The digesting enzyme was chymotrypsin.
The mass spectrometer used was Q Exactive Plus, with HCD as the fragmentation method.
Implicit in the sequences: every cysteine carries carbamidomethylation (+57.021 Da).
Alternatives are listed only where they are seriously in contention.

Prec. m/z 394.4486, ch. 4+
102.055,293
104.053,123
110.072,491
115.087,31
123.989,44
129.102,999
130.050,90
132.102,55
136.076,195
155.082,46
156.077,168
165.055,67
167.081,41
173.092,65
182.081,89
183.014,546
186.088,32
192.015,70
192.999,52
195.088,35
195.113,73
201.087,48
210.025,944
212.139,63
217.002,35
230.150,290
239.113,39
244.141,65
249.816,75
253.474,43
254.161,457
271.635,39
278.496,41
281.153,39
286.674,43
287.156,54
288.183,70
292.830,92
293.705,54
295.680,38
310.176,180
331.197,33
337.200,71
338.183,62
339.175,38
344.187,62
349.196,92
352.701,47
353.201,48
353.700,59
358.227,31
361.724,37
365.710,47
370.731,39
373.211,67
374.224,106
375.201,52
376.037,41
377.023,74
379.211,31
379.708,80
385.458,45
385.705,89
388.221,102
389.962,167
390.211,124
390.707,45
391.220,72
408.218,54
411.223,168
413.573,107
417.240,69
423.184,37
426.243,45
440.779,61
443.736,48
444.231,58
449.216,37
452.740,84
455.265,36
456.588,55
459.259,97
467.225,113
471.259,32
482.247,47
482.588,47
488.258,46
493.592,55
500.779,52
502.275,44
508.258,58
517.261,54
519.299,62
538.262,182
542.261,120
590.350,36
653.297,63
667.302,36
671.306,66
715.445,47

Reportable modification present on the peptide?
No modification to report.

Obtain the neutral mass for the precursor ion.
1573.765 Da, where the mass equals 4 times (m/z − 1.00728).

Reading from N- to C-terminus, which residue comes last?
That is tyrosine (Y).

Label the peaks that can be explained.
182.08 -> y1+ +Y; 310.18 -> y2+ +K; 411.22 -> y3+ +T; 542.26 -> y4+ +M; 271.64 -> y4++; 671.31 -> y5+ +E; 254.16 -> b2+ +RP; 391.22 -> b3+ +H; 590.35 -> b5+ +KA; 295.68 -> b5++; 352.70 -> b6++ +N; 388.22 -> b7++ +A; 452.74 -> b8++ +E; 517.26 -> b9++ +E; 653.30 -> y5-H2O+; 373.21 -> b3-H2O+; 286.67 -> b5-H2O++; 344.19 -> b6-NH3++; 379.21 -> b7-H2O++; 379.71 -> b7-NH3++; 443.74 -> b8-H2O++; 444.23 -> b8-NH3++; 508.26 -> b9-H2O++; 337.20 -> internal-HKA; 102.06 -> immonium E; 104.05 -> immonium M; 110.07 -> immonium H; 136.08 -> immonium Y

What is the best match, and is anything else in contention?
1) RPHKANAEEMTKY (99%)

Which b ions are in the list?
b2, b3, b5, b6, b7, b8 and b9.